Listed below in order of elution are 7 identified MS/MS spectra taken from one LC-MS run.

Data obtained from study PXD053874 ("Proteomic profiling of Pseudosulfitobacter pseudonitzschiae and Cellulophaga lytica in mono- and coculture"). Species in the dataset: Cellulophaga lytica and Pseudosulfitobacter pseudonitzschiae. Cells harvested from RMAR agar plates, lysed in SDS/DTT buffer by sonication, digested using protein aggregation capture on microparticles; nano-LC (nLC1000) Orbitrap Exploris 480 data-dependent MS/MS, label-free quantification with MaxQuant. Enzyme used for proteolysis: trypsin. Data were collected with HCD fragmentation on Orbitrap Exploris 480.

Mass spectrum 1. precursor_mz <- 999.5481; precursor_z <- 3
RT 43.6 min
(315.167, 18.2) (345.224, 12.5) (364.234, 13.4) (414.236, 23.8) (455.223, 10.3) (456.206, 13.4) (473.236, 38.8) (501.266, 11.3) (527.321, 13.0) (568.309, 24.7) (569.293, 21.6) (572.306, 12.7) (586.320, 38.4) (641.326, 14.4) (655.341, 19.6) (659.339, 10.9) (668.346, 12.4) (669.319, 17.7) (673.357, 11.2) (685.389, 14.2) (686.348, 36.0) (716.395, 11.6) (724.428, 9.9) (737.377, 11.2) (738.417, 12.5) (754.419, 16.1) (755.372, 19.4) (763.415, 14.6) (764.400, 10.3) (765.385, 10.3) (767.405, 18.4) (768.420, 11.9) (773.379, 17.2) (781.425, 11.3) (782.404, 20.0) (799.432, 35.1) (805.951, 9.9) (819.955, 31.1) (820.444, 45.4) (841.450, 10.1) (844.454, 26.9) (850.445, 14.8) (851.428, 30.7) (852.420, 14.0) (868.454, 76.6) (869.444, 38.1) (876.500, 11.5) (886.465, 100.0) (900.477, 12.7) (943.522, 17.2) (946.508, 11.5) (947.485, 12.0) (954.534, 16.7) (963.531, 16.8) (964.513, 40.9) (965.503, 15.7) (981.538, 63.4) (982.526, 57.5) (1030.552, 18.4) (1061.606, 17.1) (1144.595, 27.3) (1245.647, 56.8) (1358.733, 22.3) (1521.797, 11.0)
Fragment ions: 345.224 = y3+ +GLR; 716.395 = y6+ +EEI; 844.454 = y7+ +Q; 943.522 = y8+ +V; 1030.552 = y9+ +S; 1144.595 = y10+ +N; 1245.647 = y11+ +T; 1358.733 = y12+ +I; 1521.797 = y13+ +Y; 364.234 = b3+ +LLH; 820.444 = b7+; 1061.606 = b9+ +KL; 738.417 = b13++; 819.955 = b14++ +Y; 876.500 = b15++ +I; 315.167 = internal SVQ
Interpretation: LLHENNVKLPFGLYITNSVQEEIGLR [strong, 90%]
Formula: C136H218N36O40
Mass error: +3.1 ppm
Backbone bonds with an ion: 12 of 25
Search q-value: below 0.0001
Precursor neutral mass: 2995.622 Da

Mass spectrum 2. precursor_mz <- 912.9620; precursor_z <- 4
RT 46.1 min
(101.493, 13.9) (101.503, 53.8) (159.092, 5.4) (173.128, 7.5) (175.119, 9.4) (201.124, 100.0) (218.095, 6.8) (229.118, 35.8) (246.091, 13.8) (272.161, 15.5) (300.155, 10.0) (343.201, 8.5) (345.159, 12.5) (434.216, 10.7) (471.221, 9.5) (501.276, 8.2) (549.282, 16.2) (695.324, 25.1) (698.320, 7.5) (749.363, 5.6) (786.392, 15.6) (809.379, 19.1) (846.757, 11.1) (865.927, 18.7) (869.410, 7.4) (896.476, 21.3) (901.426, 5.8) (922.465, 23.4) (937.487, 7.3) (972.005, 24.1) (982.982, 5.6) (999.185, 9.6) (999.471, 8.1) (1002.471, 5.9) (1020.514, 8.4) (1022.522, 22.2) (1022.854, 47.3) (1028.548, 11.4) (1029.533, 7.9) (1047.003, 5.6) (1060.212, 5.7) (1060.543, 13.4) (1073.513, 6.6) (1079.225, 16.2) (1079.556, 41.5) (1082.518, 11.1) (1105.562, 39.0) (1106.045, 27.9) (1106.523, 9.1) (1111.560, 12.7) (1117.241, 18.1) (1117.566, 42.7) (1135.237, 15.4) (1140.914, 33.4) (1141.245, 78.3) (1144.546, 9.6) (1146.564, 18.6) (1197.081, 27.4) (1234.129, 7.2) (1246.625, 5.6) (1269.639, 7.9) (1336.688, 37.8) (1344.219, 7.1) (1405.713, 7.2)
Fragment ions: 175.119 = y1+ +R; 434.216 = y3+ +MQ; 749.363 = y6+ +VTD; 695.324 = y11++; 809.379 = y13++ +ID; 865.927 = y14++ +L; 922.465 = y15++ +L; 972.005 = y16++ +V; 1028.548 = y17++ +I; 1336.688 = y22++; 1022.522 = y26+++; 1060.212 = y27+++ +I; 1079.225 = y28+++ +G; 1117.241 = y29+++ +N; 1140.914 = y30+++ +A; 229.118 = b2+ +DI; 300.155 = b3+ +A; 471.221 = b5+ +NG; 201.124 = a2+; 272.161 = a3+; 1022.854 = y26+++ 13C; 1060.543 = y27+++ 13C; 1079.556 = y28+++ 13C; 1117.566 = y29+++ 13C; 1141.245 = y30+++ 13C
Interpretation: DIANGIAANHPEVYQIVLLIDERPEEVTDMQR [strong, 90%]
Formula: C158H254N44O53S
Mass error: -1.8 ppm
Backbone bonds with an ion: 15 of 31
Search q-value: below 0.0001
Precursor neutral mass: 3647.819 Da

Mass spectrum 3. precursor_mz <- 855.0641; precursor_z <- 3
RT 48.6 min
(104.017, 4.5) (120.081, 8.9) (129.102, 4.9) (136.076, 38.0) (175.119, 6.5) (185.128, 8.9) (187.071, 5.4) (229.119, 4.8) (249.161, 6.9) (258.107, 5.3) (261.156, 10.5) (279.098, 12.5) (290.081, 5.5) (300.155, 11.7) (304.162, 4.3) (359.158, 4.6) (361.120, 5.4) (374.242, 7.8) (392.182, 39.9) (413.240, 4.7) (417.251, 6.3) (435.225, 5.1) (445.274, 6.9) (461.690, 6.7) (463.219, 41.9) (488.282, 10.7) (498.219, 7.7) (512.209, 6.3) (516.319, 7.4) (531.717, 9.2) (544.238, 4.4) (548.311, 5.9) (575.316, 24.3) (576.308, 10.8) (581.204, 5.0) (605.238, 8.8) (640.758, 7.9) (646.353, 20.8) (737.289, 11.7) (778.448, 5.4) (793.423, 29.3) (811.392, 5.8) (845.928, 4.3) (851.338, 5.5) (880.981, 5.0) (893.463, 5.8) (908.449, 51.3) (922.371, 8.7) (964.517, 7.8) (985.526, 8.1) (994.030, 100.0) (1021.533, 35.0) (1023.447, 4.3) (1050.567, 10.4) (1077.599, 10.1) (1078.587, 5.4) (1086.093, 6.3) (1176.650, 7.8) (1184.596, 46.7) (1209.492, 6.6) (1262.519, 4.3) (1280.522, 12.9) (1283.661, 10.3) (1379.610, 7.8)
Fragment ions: 175.119 = y1+ +R; 304.162 = y2+ +E; 417.251 = y3+ +I; 488.282 = y4+ +A; 575.316 = y5+ +S; 646.353 = y6+ +A; 793.423 = y7+ +F; 908.449 = y8+ +D; 1021.533 = y9+ +L; 1184.596 = y10+ +Y; 1283.661 = y11+ +V; 290.081 = b2+ +C[+71.0371]D; 361.120 = b3+ +A; 581.204 = b5+ +GY; 737.289 = b7+ +GV; 851.338 = b8+ +N; 922.371 = b9+ +A; 1209.492 = b12+ +TGE; 1280.522 = b13+ +A; 1262.519 = b13-H2O+; 185.128 = internal AI; 187.071 = internal DA; 229.119 = internal LD; 258.107 = internal GEA; 300.155 = internal EAV; 359.158 = internal ATGE; 120.081 = immonium F; 136.076 = immonium Y
Interpretation: C[+71.0371]DAGYGVNATGEAVYLDFASAIER [strong, 90%]
Precursor neutral mass: 2562.170 Da
Probable second peptide in the scan: YDIAIPEGVDANKVLADYVAAIGGK, charge 3, m/z 854.79; its peaks: 261.156 = y3+; 279.098 = b2+; 374.242 = y4+; 392.182 = b3+; 445.274 = y5+; 463.219 = b4+; 516.319 = y6+; 576.308 = b5+; 778.448 = y8+; 964.517 = y10+; 1077.599 = y11+

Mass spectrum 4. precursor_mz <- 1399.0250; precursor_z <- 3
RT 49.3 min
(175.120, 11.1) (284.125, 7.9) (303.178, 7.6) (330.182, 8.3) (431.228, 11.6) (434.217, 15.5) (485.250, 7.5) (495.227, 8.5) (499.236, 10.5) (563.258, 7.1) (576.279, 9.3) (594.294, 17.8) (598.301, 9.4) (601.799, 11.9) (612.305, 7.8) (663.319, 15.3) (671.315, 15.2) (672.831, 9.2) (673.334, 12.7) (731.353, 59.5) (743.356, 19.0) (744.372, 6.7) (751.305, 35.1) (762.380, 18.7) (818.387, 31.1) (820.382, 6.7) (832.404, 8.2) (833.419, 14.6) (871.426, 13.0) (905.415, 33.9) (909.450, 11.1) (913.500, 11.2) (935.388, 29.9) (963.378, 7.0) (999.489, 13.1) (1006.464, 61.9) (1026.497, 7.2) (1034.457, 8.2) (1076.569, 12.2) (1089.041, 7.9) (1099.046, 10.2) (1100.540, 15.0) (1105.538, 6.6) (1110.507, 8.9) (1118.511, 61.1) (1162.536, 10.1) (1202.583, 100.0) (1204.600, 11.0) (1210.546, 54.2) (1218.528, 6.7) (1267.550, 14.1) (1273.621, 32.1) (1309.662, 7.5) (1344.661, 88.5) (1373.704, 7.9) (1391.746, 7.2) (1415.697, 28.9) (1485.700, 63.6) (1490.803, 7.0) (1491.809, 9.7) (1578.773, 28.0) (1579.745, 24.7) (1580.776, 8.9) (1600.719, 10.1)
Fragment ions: 175.120 = y1+ +R; 485.250 = y3+ +YF; 671.315 = y5+ +GE; 871.426 = y7+ +SI; 999.489 = y9+ +GA; 1100.540 = y10+ +T; 1344.661 = y12+ +PF; 672.831 = y12++; 1415.697 = y13+ +A; 1578.773 = y14+ +Y; 913.500 = b9+; 1076.569 = b10+ +Y; 1391.746 = b13+ +TTI; 1490.803 = b14+ +V; 284.125 = internal DPA; 431.228 = internal VYAP; 499.236 = internal PAAMQ; 598.301 = internal PAAMQV; 673.334 = y12++ 13C; 1491.809 = b14+ 13C
Interpretation: TLEEKGALAYTTIVAANASDPAAMQVYAPFTGASIGEYFR [strong, 90%]
Formula: C189H288N46O60S
Mass error: -2.1 ppm
Backbone bonds with an ion: 13 of 39
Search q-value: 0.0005
Precursor neutral mass: 4194.053 Da

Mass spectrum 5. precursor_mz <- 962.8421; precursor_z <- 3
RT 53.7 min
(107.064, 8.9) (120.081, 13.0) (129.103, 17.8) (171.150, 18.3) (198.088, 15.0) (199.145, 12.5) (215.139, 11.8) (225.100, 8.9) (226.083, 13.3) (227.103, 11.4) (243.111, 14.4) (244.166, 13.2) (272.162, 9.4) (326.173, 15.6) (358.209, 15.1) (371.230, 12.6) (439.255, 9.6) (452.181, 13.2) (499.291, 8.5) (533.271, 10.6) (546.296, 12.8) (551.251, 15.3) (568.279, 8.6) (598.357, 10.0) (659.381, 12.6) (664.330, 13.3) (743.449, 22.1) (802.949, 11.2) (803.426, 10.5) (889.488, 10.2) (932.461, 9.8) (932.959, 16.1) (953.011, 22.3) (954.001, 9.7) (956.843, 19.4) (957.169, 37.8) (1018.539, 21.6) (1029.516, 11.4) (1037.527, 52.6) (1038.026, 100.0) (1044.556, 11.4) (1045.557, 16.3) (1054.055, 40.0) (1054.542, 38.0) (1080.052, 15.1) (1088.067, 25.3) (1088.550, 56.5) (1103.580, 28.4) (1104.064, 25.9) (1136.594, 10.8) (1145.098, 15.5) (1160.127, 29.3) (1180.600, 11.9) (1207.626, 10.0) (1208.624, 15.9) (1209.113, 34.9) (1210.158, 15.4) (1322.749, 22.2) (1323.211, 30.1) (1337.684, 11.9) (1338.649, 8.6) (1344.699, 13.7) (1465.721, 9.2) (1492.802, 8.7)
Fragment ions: 802.949 = y14++; 953.011 = y18++; 1018.539 = y19++ +M; 1054.055 = y20++ +A; 1103.580 = y21++ +V; 1160.127 = y22++ +L; 243.111 = b2+ +QN; 568.279 = b5+ +PEV; 129.103 = y1-H2O+; 1045.557 = y20-NH3++; 225.100 = b2-H2O+; 226.083 = b2-NH3+; 452.181 = b4-NH3+; 551.251 = b5-NH3+; 664.330 = b6-NH3+; 1145.098 = b22-H2O++; 956.843 = precursor-H2O+++; 957.169 = precursor-NH3+++; 326.173 = internal PEV; 439.255 = internal PEVL; 120.081 = immonium F
Interpretation: QNPEVLVAMGAGDIGQEIDKIKNAFTK [strong, 90%]
Formula: C126H208N34O41S
Mass error: +3.0 ppm
Backbone bonds with an ion: 7 of 26
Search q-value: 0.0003
Precursor neutral mass: 2885.504 Da

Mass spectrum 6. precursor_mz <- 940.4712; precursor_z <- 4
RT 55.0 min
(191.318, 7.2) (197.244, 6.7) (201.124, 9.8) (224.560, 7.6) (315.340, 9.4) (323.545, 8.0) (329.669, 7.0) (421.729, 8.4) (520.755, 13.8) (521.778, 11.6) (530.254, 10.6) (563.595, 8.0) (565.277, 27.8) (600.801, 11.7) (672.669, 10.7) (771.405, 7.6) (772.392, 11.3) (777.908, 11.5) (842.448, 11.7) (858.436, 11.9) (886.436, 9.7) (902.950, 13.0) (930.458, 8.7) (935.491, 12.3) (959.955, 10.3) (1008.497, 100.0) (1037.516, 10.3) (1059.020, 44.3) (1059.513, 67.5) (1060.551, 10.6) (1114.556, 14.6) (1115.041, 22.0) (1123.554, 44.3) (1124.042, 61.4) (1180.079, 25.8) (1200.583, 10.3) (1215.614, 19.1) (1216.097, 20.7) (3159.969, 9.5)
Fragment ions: 777.908 = y12++; 902.950 = y14++ +SY; 959.955 = y15++ +N; 1008.497 = y16++ +P; 672.669 = y16+++; 1059.020 = y17++ +T; 1123.554 = y18++ +E; 1180.079 = y19++ +L; 1215.614 = y20++ +A; 201.124 = b2+ +LS; 858.436 = b8+; 1114.556 = y18-H2O++; 1115.041 = y18-NH3++; 1059.513 = y17++ 13C
Interpretation: LSPPTYAQIASEAALETPNSYFTNVIEEYVERR [strong, 90%]
Formula: C168H256N42O56
Mass error: +2.2 ppm
Backbone bonds with an ion: 10 of 32
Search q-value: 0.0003
Precursor neutral mass: 3757.856 Da

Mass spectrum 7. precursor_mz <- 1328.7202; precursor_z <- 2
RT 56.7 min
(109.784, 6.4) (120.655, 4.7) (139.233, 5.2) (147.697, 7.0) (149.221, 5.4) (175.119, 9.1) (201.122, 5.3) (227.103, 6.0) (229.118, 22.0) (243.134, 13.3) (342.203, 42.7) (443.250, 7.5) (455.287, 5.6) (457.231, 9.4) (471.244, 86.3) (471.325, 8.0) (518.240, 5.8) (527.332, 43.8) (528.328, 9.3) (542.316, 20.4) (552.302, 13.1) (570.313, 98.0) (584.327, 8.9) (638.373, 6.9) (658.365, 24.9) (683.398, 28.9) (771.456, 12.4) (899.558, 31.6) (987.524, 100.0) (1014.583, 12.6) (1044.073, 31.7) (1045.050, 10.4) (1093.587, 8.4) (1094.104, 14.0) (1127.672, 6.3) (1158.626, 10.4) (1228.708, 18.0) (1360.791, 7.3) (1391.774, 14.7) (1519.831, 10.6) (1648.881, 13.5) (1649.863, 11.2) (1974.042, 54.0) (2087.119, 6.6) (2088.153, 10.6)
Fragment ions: 175.119 = y1+ +R; 527.332 = y5+; 658.365 = y6+ +M; 771.456 = y7+ +L; 899.558 = y8+ +K; 1014.583 = y9+ +D; 1127.672 = y10+ +I; 1228.708 = y11+ +T; 1391.774 = y12+ +Y; 1519.831 = y13+ +Q; 1648.881 = y14+ +E; 1974.042 = y17+ +PEV; 987.524 = y17++; 2087.119 = y18+ +L; 1044.073 = y18++; 1093.587 = y19++ +V; 229.118 = b2+ +DL; 342.203 = b3+ +L; 471.244 = b4+ +E; 570.313 = b5+ +V; 683.398 = b6+ +L; 552.302 = b5-H2O+; 201.122 = a2+; 443.250 = a4+; 542.316 = a5+; 227.103 = internal PE; 243.134 = internal LE; 455.287 = internal LLEV
Interpretation: DLLEVLPEVEQYTIDKLMPAIAR [very strong, 99%]
Formula: C120H198N28O37S
Mass error: +2.4 ppm
Backbone bonds with an ion: 16 of 22
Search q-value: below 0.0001
Precursor neutral mass: 2655.426 Da